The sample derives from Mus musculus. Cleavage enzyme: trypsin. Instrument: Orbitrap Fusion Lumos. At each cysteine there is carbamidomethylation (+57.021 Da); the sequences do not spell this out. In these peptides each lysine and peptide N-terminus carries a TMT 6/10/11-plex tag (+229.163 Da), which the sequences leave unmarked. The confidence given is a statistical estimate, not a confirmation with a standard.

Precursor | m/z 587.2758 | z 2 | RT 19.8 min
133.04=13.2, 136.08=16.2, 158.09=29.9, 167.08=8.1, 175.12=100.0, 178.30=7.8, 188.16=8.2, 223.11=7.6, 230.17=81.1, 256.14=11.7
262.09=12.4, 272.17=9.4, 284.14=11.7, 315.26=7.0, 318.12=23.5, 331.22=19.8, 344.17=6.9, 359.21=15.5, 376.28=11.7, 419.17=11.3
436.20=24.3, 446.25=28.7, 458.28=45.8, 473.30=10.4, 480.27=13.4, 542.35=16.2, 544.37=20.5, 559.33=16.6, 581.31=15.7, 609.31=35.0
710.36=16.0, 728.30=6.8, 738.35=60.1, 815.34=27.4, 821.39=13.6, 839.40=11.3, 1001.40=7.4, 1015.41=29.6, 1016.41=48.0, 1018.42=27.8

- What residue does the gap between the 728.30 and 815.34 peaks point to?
  The interval measures 87.04 and matches serine (S), residue mass 87.03.

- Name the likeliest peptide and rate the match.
  1. ESYETCR	confident

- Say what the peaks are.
  175.12	y1
436.20	y3
728.30	y5
815.34	y6
359.21	b1
446.25	b2
609.31	b3
738.35	b4
839.40	b5
158.09	y1-NH3
318.12	y2-NH3
419.17	y3-NH3
821.39	b5-H2O
331.22	a1
581.31	a3
710.36	a4
262.09	internal-TC
133.04	imm C(cam)
136.08	imm Y
230.17	cleaved tag

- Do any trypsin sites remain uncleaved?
  None.

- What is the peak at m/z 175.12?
  The ion y1 gives the peak at m/z 175.12; it corresponds to the last residue (R), charge 1+.